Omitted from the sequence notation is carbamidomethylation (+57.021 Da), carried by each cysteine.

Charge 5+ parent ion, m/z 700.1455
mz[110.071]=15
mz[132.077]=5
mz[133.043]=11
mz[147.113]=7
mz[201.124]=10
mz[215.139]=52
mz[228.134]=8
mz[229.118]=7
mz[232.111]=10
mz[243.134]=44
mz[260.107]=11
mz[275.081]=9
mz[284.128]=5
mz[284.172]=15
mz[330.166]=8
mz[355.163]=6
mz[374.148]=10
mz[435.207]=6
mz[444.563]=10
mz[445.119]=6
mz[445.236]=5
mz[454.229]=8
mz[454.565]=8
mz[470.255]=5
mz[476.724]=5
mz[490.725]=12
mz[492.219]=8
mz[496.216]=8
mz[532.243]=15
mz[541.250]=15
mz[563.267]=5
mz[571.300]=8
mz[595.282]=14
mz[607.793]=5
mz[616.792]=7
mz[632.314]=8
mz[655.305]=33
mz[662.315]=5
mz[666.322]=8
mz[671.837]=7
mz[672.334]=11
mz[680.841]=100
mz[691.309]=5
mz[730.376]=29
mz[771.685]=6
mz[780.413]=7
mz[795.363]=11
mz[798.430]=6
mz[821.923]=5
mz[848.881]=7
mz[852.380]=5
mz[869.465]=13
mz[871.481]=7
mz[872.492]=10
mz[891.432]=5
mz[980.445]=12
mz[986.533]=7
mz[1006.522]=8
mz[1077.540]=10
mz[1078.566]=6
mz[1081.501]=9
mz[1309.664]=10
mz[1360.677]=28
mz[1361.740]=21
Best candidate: IEPSSSHVAEGQTLDLNCVVPGQ[+0.9840]AHAQVTWHK
Probability: 85%
Could also be: other, probability 15%
PTMs: deamidation on Q23
Formula: C151H234N44O50S
Mass error: +2.0 ppm
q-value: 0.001
Organism: Homo sapiens
Order not shown by the fragments: I1-E2, P3-T13, L14-V19, G22-A24, Q27-V28
Interpreted peaks:
  680.84 y12^2
  215.14 a2
  243.13 b2
  730.38 y13^2
  1360.68 y12
  284.17 y2
  110.07 immonium H
  595.28 internal-PSSSHV
  869.47 y7
  133.04 immonium C(cam)
  260.11 internal-CV
  672.33 y12-NH3^2
  232.11 internal-CV-CO
  201.12 internal-VT
  374.15 internal-NCV
  275.08 internal-NC
  1006.52 y8
  330.17 internal-TLD
  454.57 y12^3+i
  454.23 y12^3
  496.22 internal-PSSSH
  492.22 internal-PGQ[+0.9840]AH
  228.13 internal-LN
  632.31 y11^2
  571.30 y4
  780.41 y6-H2O
  671.84 y12-H2O^2
  147.11 y1
  229.12 internal-LD
  798.43 y6
  355.16 internal-PGQ[+0.9840]A
  662.32 b13^2
  470.26 y3

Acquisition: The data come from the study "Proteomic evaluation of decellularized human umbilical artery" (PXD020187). The sample is from Homo sapiens. Recorded for this sample: material: umbilical artery; treatment: native (not decellularized). Enzymatic digestion was performed using trypsin. The fragmentation method was HCD, and the measurements were made on LTQ.